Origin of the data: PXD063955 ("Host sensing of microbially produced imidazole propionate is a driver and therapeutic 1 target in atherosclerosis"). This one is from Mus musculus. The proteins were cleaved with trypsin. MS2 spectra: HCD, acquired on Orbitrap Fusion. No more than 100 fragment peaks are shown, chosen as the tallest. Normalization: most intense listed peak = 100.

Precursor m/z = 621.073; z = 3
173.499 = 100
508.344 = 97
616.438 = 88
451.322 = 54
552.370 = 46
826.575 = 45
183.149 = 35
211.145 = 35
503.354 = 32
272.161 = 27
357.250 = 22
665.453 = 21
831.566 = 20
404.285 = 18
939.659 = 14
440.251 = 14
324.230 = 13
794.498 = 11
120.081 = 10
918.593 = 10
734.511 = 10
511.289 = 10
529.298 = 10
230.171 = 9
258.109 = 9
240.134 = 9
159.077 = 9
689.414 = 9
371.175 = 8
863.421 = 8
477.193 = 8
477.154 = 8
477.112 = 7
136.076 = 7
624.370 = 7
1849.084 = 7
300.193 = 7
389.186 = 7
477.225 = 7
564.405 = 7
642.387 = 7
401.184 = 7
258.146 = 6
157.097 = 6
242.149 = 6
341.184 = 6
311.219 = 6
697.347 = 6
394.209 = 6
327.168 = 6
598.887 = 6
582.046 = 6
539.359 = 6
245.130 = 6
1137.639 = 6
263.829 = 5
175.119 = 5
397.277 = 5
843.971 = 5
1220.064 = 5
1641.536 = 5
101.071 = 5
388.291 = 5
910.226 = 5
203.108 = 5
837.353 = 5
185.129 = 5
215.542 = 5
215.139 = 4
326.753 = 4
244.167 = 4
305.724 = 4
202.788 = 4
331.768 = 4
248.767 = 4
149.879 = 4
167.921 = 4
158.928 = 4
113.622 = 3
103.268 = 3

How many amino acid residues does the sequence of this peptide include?
The peptide has 11 residues.

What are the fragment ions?
451.322,y1
552.370,y2
665.453,y3
794.498,y4
404.285,b1
503.354,b2
616.438,b3
826.575,b5
939.659,b6
324.230,int. IPL
101.071,imm(Q)

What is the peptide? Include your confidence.
(tmtpro)-VVIPLLQELTK(tmtpro)
Confidence in the match: confident, 99%

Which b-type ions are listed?
b1, b2, b3, b5 and b6.

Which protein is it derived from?
WD repeat-containing protein 43 (Wdr43, Q6ZQL4), residues 499 to 509.

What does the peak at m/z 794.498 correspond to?
The ion y4 gives the peak at m/z 794.498; it corresponds to the last 4 residues (ELTK), charge 1+.